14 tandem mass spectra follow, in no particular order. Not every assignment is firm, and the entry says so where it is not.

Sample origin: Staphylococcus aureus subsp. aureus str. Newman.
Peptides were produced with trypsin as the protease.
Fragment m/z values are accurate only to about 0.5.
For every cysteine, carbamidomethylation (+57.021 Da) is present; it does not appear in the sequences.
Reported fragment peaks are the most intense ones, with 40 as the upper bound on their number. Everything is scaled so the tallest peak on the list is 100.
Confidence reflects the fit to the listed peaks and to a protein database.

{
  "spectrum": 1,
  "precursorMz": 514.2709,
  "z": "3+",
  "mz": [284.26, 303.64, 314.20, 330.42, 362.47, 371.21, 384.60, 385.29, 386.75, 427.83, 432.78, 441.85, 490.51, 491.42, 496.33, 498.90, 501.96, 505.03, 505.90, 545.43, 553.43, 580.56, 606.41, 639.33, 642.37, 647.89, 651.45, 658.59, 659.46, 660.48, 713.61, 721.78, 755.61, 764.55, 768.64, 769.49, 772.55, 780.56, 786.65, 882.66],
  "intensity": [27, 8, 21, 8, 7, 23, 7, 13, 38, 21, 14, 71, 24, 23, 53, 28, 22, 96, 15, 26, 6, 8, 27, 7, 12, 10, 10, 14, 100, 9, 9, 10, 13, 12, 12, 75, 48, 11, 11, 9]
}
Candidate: K[Label:13C(6)15N(2)]QDEPYLNYNLK[Label:13C(6)15N(2)]
Probability correct: 75%
Observed mass: 1539.791 Da
Peak labels: y5 (659.46), b6 (769.49), b7^2 (441.85), y6 (772.55), y6^2 (386.75), b8^2 (498.90), b5 (606.41), y4 (545.43), b7-18^2 (432.78), b6^2 (385.29), y5 isotope (660.48), b7 (882.66), y5^2 (330.42), b5^2 (303.64), b9^2 (580.56)

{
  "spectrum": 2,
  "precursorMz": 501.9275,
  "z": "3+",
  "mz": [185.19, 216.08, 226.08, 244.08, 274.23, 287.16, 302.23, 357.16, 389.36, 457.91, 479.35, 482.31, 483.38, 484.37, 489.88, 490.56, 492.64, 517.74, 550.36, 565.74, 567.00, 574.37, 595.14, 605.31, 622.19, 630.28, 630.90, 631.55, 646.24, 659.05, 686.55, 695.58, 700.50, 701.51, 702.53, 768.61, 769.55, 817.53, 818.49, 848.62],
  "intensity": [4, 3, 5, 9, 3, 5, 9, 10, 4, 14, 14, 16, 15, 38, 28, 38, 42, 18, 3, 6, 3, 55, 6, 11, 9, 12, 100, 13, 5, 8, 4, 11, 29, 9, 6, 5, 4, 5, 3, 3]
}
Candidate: NELLSHFINHNR[Label:13C(6)15N(4)]
Probability correct: 99%
PTMs: a heavy SILAC label on R12
Molecular formula: C59[13C]6H100N18[15N]4O19
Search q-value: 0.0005
From protein: Putative competence-damage inducible protein (cinA, A0A0H3K8B0)
Observed mass: 1502.761 Da
Peak labels: y10^2 (630.90), y9^2 (574.37), y8^2 (517.74), y11^2 (695.58), b3 (357.16), b2 (244.08), b2-18 (226.08), y5-17 (646.24), y11-18^2 (686.55), y1 (185.19), a2 (216.08), y4 (550.36)

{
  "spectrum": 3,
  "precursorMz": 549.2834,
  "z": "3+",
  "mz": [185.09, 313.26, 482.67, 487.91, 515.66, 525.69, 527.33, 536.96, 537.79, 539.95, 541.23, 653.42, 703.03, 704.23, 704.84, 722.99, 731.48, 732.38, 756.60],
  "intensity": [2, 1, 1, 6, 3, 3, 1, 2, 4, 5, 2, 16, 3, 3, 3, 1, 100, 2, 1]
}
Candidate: AIGVCNFNVHHLEK[Label:13C(6)15N(2)]
Probability correct: 30%
Competing matches: AIGVCNFNVHHIEK[Label:13C(6)15N(2)], probability 30%
These differ only by I and L, which have the same mass.
Observed mass: 1644.828 Da
Peak labels for the leading candidate: y12^2 (731.48), y10^2 or y5-18 (653.42), y13^3 (525.69), y11^2 (703.03), b2 (185.09)

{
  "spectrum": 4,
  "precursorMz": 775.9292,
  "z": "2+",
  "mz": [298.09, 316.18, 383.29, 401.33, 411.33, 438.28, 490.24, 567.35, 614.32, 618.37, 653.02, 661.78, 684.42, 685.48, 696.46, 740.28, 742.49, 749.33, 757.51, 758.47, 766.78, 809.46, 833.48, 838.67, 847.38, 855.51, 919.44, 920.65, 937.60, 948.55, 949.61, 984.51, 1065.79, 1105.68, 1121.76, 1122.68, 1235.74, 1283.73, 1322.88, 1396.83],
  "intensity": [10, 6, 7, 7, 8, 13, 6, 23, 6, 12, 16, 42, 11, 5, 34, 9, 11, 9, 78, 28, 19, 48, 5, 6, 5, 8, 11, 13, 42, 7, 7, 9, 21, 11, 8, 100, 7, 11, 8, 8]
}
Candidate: LDSLGQQLEEGLLK[Label:13C(6)15N(2)]
Probability correct: 99%
PTMs: a heavy SILAC label on K14
Molecular formula: C61[13C]6H115N15[15N]2O24
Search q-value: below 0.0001
From protein: Glutamate-1-semialdehyde 2,1-aminomutase 2 (hemL2, A6QI46)
Observed mass: 1549.844 Da
Peak labels: y10 (1122.68), y7 (809.46), y12^2 (661.78), y8 (937.60), y6 (696.46), y5 (567.35), y9 (1065.79), precursor-18^2 (766.78), y12-18^2 (653.02), y8-17 (920.65), y4 (438.28), y11^2 (618.37), b7 (742.49), y10-17 (1105.68), b12 (1283.73), b3-18 (298.09), b9 (984.51), b4-18 (411.33), b8 (855.51), y12 (1322.88), b13 (1396.83), a4 (401.33), y11 (1235.74), b8-17 (838.67), b6 (614.32), b3 (316.18)

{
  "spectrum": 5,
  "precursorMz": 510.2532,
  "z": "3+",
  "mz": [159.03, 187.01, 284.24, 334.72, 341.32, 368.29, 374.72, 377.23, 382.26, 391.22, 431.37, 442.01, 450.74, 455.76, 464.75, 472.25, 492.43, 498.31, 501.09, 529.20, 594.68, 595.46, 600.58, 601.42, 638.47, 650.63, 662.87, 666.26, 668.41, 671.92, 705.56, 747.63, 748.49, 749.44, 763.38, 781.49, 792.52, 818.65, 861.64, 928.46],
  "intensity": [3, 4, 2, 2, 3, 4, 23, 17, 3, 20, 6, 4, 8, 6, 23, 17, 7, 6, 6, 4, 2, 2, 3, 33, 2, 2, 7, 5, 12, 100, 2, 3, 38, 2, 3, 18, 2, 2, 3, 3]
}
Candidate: DAGR[Label:13C(6)15N(4)]EELFEMSVK[Label:13C(6)15N(2)]
Probability correct: 99%
PTMs: a heavy SILAC label on R4 and a heavy SILAC label on K13
Molecular formula: C52[13C]12H103N11[15N]6O23S
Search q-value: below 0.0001
From protein: Citrate synthase (citZ, A0A0H3K8Z0)
Observed mass: 1527.738 Da
Peak labels: y11^2 (671.92), y6 (748.49), y5 (601.42), y6^2 (374.72), b8^2 (464.75), b7^2 (391.22), b7 (781.49), y4 or y12^3 (472.25), b6 (668.41), y7^2 (431.37), y7 (861.64), b8 (928.46), y3 (341.32), b11^2 (638.47), y6 isotope (749.44), b6^2 (334.72)

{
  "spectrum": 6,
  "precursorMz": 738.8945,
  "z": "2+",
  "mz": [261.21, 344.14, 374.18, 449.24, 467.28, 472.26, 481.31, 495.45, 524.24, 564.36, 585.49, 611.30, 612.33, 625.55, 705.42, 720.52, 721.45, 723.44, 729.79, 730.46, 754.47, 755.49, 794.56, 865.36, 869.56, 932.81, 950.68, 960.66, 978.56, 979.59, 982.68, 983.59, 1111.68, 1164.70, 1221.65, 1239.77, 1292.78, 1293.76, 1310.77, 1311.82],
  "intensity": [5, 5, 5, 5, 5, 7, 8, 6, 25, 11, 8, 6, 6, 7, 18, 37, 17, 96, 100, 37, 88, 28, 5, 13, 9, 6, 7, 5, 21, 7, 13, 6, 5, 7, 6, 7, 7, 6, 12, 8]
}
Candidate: R[Label:13C(6)15N(4)]AQEIDAALWGAR[Label:13C(6)15N(4)]
Probability correct: 99%
PTMs: a heavy SILAC label on R1 and a heavy SILAC label on R13
Molecular formula: C51[13C]12H101N13[15N]8O19
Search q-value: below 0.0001
From protein: Nicotinate phosphoribosyltransferase (nadC, A0A0H3K9A0)
Observed mass: 1475.774 Da
Peak labels: precursor-18^2 (729.79), b6 (723.44), y7 (754.47), y7 isotope (755.49), b9 (978.56), b6-18 (705.42), y9 (982.68), b8 (865.36), y12 (1310.77), y8 (869.56), y12 isotope (1311.82), y4-18 (481.31), b9 isotope (979.59), y11 (1239.77), a9 (950.68), b10 (1164.70), b4 (495.45), y9 isotope (983.59), a4 (467.28), b9-18 (960.66), y10 (1111.68), b7 (794.56)

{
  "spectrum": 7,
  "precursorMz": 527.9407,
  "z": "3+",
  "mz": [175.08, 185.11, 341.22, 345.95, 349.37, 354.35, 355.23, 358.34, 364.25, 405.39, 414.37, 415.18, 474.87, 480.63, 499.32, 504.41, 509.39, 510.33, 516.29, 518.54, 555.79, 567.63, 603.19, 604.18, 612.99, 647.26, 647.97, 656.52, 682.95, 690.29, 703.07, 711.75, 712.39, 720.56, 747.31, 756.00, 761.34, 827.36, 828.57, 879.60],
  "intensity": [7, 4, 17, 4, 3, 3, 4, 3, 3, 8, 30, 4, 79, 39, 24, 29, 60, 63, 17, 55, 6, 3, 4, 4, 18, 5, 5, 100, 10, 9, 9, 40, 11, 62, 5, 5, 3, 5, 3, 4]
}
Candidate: unknown
Observed mass: 1580.800 Da

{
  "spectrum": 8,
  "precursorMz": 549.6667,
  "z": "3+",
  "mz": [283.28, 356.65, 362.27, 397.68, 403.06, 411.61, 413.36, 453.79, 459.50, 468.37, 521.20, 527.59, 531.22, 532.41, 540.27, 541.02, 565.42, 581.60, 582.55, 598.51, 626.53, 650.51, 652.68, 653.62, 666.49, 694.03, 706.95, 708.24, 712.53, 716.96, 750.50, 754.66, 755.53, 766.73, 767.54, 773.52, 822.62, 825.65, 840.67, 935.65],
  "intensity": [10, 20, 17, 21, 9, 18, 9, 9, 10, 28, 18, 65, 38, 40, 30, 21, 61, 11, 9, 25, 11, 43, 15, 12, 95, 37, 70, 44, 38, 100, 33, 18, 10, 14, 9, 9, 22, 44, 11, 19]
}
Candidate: TLQK[Label:13C(6)15N(2)]FPVLFPVVDK[Label:13C(6)15N(2)]
Probability correct: 99%
PTMs: a heavy SILAC label on K4 and a heavy SILAC label on K14
Molecular formula: C68[13C]12H127N13[15N]4O19
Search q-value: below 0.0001
From protein: Dihydroorotate dehydrogenase (quinone) (pyrD, A0A0H3KAP8)
Observed mass: 1645.978 Da
Peak labels: y12^2 (716.96), y5 (565.42), y7 (825.65), y6 (712.53), y4 (468.37), a5 (598.51), b7 (822.62), b8 (935.65), b6^2 (362.27), b5 (626.53), b10-18^2 (581.60), y5^2 (283.28), b8-18^2 (459.50), b7-18^2 (403.06), y7^2 (413.36), y13^2 (773.52)

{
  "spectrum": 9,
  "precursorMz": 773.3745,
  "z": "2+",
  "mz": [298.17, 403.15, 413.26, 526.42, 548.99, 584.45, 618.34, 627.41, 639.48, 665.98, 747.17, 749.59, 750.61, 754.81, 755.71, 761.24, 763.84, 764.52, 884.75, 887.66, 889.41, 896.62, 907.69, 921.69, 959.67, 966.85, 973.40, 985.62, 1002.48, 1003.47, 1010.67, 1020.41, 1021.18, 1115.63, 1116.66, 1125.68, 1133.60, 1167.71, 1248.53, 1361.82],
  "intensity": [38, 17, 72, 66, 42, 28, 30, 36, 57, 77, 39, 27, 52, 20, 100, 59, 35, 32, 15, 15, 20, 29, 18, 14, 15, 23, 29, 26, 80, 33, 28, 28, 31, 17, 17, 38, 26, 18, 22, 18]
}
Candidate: EYQDNEQLLDIR[Label:13C(6)15N(4)]
Probability correct: 99%
PTMs: a heavy SILAC label on R12
Molecular formula: C59[13C]6H102N14[15N]4O25
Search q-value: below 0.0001
From protein: Uncharacterized protein (NWMN_2002, A0A0H3K9L8)
Observed mass: 1544.734 Da
Peak labels: b8-18 (1002.48), y3 (413.26), y4 (526.42), y5 (639.48), y9 (1125.68), y2 (298.17), y10^2 (627.41), b8-18 isotope (1003.47), precursor-18^2 (764.52), y7 (896.62), y8 (1010.67), b8 (1020.41), y6-18 (749.59), b9 (1133.60), b10 (1248.53), b7-18 (889.41), b11 (1361.82), b3-18 (403.15), b9-18 (1115.63)

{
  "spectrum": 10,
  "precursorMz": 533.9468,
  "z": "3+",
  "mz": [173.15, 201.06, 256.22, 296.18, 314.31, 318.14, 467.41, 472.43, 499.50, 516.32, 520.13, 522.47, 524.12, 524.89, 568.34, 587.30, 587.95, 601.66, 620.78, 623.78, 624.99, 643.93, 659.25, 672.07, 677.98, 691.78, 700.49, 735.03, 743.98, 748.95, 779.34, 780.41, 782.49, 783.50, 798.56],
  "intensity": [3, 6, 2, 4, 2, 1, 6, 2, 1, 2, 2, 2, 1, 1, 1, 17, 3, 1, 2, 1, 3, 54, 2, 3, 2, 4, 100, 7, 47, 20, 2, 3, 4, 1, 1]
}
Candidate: LSILDDNFNHIYK[Label:13C(6)15N(2)]
Probability correct: 99%
PTMs: a heavy SILAC label on K13
Molecular formula: C67[13C]6H110N16[15N]2O22
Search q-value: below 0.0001
From protein: Uncharacterized protein (NWMN_2405, A0A0H3KAI5)
Observed mass: 1598.819 Da
Peak labels: y11^2 (700.49), y10^2 (643.93), y12^2 (743.98), y9^2 (587.30), y12-18^2 (735.03), b2 (201.06), y11^3 (467.41), b3-18 (296.18), a2 (173.15), y7^2 (472.43)

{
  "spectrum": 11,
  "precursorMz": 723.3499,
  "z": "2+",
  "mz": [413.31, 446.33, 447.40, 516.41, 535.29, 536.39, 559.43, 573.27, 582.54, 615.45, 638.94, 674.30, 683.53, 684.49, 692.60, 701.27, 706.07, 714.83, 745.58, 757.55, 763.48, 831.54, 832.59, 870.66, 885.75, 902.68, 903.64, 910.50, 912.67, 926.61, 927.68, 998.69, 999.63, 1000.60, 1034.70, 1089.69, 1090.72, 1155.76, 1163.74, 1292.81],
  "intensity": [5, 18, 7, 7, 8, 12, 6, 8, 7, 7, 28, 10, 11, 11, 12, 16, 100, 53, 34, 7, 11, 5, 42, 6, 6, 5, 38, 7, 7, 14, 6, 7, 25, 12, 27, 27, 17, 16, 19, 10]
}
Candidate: DAGIYYQVYTSR[Label:13C(6)15N(4)]
Probability correct: 55%
Observed mass: 1444.685 Da
Peak labels: precursor-18^2 (714.83), y8 (1089.69), y8 isotope (1090.72), y7 (926.61), y4 (536.39), y6 (763.48), b6 (683.53), b8 (910.50), y7 isotope (927.68)

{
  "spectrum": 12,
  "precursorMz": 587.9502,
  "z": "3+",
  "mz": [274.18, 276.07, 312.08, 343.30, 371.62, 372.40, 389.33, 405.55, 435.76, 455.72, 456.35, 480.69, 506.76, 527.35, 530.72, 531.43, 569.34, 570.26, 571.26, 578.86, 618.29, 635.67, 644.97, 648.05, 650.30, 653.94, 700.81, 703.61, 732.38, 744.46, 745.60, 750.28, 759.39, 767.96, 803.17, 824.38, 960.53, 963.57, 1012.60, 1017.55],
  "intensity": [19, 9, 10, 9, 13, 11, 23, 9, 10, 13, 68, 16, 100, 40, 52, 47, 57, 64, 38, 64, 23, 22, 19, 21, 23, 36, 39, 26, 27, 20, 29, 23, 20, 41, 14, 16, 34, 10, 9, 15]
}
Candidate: DDMTTSVPGIFAAGDVR[Label:13C(6)15N(4)]
Probability correct: 90%
PTMs: a heavy SILAC label on R17
Molecular formula: C68[13C]6H118N16[15N]4O27S
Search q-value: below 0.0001
From protein: Thioredoxin reductase (trxB, P66010)
Observed mass: 1760.829 Da
Peak labels: y10^2 (506.76), y4 (456.35), y5 (527.35), y14^2 (700.81), b13^2 (653.94), y7 (745.60), b7-18 (732.38), b7 (750.28), b12^2 (618.29), y13^2 (650.30), b13-18^2 (644.97), y16^2 (824.38), b10 (1017.55), y10 (1012.60)

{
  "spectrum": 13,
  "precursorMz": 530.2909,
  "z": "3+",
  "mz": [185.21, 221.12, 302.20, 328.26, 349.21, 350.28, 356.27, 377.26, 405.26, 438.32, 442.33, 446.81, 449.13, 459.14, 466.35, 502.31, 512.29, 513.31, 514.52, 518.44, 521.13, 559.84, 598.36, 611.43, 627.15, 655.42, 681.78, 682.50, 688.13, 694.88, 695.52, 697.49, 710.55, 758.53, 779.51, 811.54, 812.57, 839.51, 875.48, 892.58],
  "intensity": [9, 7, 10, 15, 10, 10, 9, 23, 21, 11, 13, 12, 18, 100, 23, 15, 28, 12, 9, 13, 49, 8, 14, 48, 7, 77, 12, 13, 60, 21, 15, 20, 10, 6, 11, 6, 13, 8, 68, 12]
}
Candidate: K[Label:13C(6)15N(2)]IIDDEGIVCPVSK[Label:13C(6)15N(2)]
Probability correct: 45%
Observed mass: 1587.851 Da
Peak labels: y6 (697.49), y5 (598.36), b8 (892.58), b8^2 (446.81), y4 (438.32), b7 (779.51)

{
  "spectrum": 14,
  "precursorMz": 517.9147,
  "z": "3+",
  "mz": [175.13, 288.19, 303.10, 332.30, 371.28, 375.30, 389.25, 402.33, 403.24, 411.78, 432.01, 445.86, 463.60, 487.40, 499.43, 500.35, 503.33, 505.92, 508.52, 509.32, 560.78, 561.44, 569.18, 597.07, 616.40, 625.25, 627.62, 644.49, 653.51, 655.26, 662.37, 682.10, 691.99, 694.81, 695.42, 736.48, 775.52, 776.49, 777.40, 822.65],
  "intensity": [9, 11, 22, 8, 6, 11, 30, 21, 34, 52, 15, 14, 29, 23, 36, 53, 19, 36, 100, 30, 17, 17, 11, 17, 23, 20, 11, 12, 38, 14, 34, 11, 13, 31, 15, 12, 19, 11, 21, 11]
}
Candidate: [Delta:H(2)C(2)]-YGGQHAHLTEEQR
Probability correct: 80%
Observed mass: 1550.722 Da
Peak labels: y11^2 (653.51), y5 (662.37), b7^2 (389.25), b9-18^2 (487.40), y2 (303.10), b7 (777.40), b11^2 or y10^2 (625.25), y6 (775.52), y9^2 or b10^2 (560.78), b4 or y3 (432.01), b8^2 (445.86), y6 isotope (776.49), y12^2 (682.10), b5 (569.18), y1 (175.13)